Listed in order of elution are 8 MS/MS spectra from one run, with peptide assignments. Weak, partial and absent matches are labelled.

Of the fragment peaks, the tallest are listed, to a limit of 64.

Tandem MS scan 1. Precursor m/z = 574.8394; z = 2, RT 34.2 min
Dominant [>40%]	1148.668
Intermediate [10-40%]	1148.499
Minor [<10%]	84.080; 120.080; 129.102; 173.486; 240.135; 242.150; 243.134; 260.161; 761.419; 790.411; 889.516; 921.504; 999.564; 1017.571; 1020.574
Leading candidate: KVIEYQKQL
Posterior probability: 85%
Also possible: none
Chemical formula: C53H89N13O15
Mass error: +3.6 ppm
Intensity explained: 84%
Interpreted peaks:
m/z 260.161: y2+ +QL
m/z 921.504: y7+
m/z 1020.574: y8+ +V
m/z 761.419: b6+
m/z 889.516: b7+ +K
m/z 1017.571: b8+ +Q
m/z 242.150: y2-H2O+
m/z 243.134: y2-NH3+
m/z 790.411: y6-H2O+
m/z 999.564: b8-H2O+
m/z 1148.668: precursor+
m/z 84.080: immonium K-NH3

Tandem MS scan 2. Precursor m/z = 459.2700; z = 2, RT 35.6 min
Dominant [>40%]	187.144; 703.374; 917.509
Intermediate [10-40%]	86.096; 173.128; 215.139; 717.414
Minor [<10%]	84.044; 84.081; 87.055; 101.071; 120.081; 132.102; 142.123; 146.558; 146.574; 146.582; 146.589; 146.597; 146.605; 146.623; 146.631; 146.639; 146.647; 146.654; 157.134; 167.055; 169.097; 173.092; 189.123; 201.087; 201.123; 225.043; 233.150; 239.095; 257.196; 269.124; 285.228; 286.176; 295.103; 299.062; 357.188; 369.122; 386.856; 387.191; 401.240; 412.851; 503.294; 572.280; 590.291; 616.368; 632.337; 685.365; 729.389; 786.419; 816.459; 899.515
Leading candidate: SITSKPATL
Posterior probability: 98%
Also possible: none
Chemical formula: C40H72N10O14
Mass error: +2.7 ppm
Intensity explained: 20%
Interpreted peaks:
m/z 132.102: y1+ +L
m/z 233.150: y2+ +T
m/z 401.240: y4+ +PA
m/z 616.368: y6+ +SK
m/z 717.414: y7+ +T
m/z 201.123: b2+ +SI
m/z 215.139: y2-H2O+
m/z 286.176: y3-H2O+
m/z 173.128: a2+
m/z 84.081: immonium K-NH3
m/z 86.096: immonium L/I
Probably co-isolated: TLAERSAGL, charge 2, m/z 459.26; its peaks: y2+ 189.123, y5+ 503.294, y6+ 632.337, y7+ 703.374, b7+ 729.389, y8+ 816.459

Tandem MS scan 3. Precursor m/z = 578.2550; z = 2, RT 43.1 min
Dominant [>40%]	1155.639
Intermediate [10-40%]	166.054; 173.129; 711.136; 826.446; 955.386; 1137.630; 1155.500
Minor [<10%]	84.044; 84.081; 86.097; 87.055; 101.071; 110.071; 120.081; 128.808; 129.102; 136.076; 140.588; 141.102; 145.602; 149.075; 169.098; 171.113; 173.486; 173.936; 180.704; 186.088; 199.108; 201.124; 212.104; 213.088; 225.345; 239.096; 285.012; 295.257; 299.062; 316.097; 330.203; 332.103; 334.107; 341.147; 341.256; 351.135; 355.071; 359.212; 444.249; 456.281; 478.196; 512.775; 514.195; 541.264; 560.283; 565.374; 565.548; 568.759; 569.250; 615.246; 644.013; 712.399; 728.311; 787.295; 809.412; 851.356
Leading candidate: SLPAGDTYGQM(+15.99)
Posterior probability: 99%
Also possible: none
Chemical formula: C48H74N12O19S
Mass error: +3.5 ppm
Intensity explained: 28%
Interpreted peaks:
m/z 166.054: y1+ +M(+15.99)
m/z 351.135: y3+ +GQ
m/z 514.195: y4+ +Y
m/z 615.246: y5+ +T
m/z 787.295: y7+ +GD
m/z 955.386: y9+ +PA
m/z 201.124: b2+ +SL
m/z 541.264: b6+
m/z 334.107: y3-NH3+
m/z 173.129: a2+
m/z 569.250: precursor-H2O++
m/z 1155.500: precursor+
m/z 84.044: immonium Q-NH3
m/z 86.097: immonium L/I
m/z 101.071: immonium Q
m/z 136.076: immonium Y
Probably co-isolated: KLVDQQNPTL, charge 2, m/z 578.32; its peaks: y3+ 330.203, b3+ 341.256, y4+ 444.249, b4+ 456.281, b6+ 712.399, b7+ 826.446

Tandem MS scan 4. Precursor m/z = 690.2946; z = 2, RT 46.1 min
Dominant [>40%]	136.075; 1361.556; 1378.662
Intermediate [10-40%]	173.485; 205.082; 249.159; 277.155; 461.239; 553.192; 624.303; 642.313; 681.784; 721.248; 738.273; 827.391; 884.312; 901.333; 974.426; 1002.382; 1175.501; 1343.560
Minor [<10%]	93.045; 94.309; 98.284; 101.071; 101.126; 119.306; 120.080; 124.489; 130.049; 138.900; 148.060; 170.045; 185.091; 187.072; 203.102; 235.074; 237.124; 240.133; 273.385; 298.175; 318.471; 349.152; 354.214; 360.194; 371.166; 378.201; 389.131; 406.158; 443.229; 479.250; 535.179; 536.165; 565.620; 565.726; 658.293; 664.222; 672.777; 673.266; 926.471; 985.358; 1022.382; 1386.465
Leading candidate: YLTTYGQM(+15.99)SNGE
Posterior probability: 99%
Also possible: none
Chemical formula: C58H86N14O23S
Mass error: +2.6 ppm
Intensity explained: 59%
Interpreted peaks:
m/z 148.060: y1+ +E
m/z 205.082: y2+ +G
m/z 406.158: y4+ +SN
m/z 553.192: y5+ +M(+15.99)
m/z 738.273: y7+ +GQ
m/z 901.333: y8+ +Y
m/z 1002.382: y9+ +T
m/z 277.155: b2+ +YL
m/z 378.201: b3+ +T
m/z 479.250: b4+ +T
m/z 642.313: b5+ +Y
m/z 827.391: b7+ +GQ
m/z 974.426: b8+ +M(+15.99)
m/z 1175.501: b10+ +SN
m/z 130.049: y1-H2O+
m/z 187.072: y2-H2O+
m/z 389.131: y4-NH3+
m/z 535.179: y5-H2O+
m/z 536.165: y5-NH3+
m/z 664.222: y6-NH3+
m/z 721.248: y7-NH3+
m/z 884.312: y8-NH3+
m/z 985.358: y9-NH3+
m/z 360.194: b3-H2O+
m/z 461.239: b4-H2O+
m/z 624.303: b5-H2O+
m/z 249.159: a2+
m/z 658.293: precursor-CH4SO++
m/z 681.784: precursor-NH3++
m/z 185.091: int. TT-H2O
m/z 203.102: int. TT
m/z 235.074: int. M(+15.99)S
m/z 349.152: int. YGQ
m/z 101.071: immonium Q
m/z 136.075: immonium Y

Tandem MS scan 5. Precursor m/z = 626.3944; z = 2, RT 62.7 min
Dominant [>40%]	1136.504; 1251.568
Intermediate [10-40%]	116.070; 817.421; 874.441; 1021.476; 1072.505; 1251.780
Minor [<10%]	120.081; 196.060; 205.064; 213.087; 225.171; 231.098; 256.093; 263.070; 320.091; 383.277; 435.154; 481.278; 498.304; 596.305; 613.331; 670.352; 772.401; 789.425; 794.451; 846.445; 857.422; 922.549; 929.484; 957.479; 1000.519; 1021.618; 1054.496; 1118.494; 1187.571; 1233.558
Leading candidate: RLPQLGEKVLV
Posterior probability: 45%
Also possible: none
Interpreted peaks:
m/z 794.451: b7+
m/z 922.549: b8+ +K
m/z 1021.618: b9+ +V
m/z 1251.780: precursor+
Probably co-isolated: RLLDDGFGM(+15.99)DP, charge 2, m/z 626.29; its peaks: y1+ 116.070, y2+ 231.098, b3+ 383.277, y4+ 435.154, b4+ 498.304, b5+ 613.331, b6+ 670.352, b7+ 817.421, b8+ 874.441, b9+ 1021.476, b10+ 1136.504

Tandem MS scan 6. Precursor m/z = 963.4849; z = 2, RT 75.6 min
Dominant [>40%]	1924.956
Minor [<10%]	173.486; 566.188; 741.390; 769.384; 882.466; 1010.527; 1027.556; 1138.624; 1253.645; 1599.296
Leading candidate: (+42.01)-AALRDAEIQKDVQTYY
Posterior probability: 90%
Also possible: none
Chemical formula: C85H132N22O29
Mass error: +1.1 ppm
Intensity explained: 10%
Interpreted peaks:
m/z 769.384: b7+
m/z 882.466: b8+ +I
m/z 1010.527: b9+ +Q
m/z 1138.624: b10+ +K
m/z 1253.645: b11+ +D
m/z 741.390: a7+

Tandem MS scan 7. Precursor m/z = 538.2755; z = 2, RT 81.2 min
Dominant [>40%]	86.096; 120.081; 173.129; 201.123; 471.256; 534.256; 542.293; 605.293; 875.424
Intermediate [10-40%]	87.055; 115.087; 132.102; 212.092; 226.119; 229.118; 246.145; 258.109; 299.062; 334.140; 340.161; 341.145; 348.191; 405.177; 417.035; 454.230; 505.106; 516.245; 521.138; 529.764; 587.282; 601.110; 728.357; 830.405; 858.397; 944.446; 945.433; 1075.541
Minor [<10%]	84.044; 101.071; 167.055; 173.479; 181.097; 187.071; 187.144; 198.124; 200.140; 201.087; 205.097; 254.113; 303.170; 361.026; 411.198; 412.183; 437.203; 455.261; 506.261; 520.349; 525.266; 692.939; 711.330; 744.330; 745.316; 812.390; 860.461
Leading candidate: SLFGEAPQNL
Posterior probability: 99%
Also possible: none
Chemical formula: C48H74N12O16
Mass error: +1.7 ppm
Intensity explained: 78%
Interpreted peaks:
m/z 132.102: y1+ +L
m/z 246.145: y2+ +N
m/z 471.256: y4+ +PQ
m/z 542.293: y5+ +A
m/z 728.357: y7+ +GE
m/z 875.424: y8+ +F
m/z 201.123: b2+ +SL
m/z 348.191: b3+ +F
m/z 534.256: b5+ +GE
m/z 605.293: b6+ +A
m/z 830.405: b8+ +PQ
m/z 944.446: b9+ +N
m/z 229.118: y2-NH3+
m/z 454.230: y4-NH3+
m/z 525.266: y5-NH3+
m/z 711.330: y7-NH3+
m/z 858.397: y8-NH3+
m/z 516.245: b5-H2O+
m/z 587.282: b6-H2O+
m/z 812.390: b8-H2O+
m/z 173.129: a2+
m/z 506.261: a5+
m/z 529.764: precursor-NH3++
m/z 1075.541: precursor+
m/z 187.071: int. GE
m/z 198.124: int. PQ-CO
m/z 201.087: int. EA
m/z 205.097: int. FG
m/z 226.119: int. PQ
m/z 258.109: int. GEA
m/z 334.140: int. FGE
m/z 340.161: int. PQN
m/z 405.177: int. FGEA
m/z 411.198: int. APQN
m/z 84.044: immonium E-H2O
m/z 86.096: immonium L/I
m/z 87.055: immonium N
m/z 101.071: immonium Q
m/z 120.081: immonium F

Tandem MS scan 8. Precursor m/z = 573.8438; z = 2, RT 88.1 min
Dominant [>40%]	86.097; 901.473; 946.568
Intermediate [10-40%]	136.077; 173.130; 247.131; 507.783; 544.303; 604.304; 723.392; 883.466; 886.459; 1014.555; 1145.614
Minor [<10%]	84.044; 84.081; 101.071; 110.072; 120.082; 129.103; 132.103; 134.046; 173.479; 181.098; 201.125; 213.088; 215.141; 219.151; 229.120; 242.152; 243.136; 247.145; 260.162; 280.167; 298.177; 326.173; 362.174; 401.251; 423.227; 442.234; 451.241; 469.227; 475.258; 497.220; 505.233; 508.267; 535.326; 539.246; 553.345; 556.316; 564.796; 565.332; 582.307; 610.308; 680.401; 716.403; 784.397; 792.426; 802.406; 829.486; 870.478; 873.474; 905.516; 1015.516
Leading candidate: unknown

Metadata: The sample material stems from Homo sapiens. Conditions of this sample: run type: fraction series; strain: SK-N-MC expressing HLA-A*02:01; material: cells; health: Ewing sarcoma; treatment: untreated; extract: HLA class I peptides (bb7.2 immunoprecipitation); fraction: 4. Digestion enzyme: none used. Tandem mass spectra were obtained on Orbitrap Fusion.